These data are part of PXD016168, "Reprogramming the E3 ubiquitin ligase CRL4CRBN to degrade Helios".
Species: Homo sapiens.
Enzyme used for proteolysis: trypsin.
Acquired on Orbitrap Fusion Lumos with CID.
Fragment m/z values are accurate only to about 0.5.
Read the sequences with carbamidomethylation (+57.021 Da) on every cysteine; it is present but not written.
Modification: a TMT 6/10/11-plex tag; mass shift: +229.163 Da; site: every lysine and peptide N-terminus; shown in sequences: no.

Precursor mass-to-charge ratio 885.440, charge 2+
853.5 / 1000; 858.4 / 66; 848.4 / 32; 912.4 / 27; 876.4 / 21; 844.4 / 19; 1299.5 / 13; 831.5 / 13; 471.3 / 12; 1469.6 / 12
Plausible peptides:
* AGLGSAGDMTLSM(ox)TGR (0.30)
* AGLGSAGDM(ox)TLSMTGR (0.30)
* anything else (0.40)
Precursor neutral mass: 1768.865 Da
Assigned peaks, taking the likeliest candidate:
m/z 912.4: y8
m/z 1299.5: y13
m/z 1469.6: y15
m/z 471.3: b3
m/z 858.4: b8
m/z 876.4: precursor-H2O^2+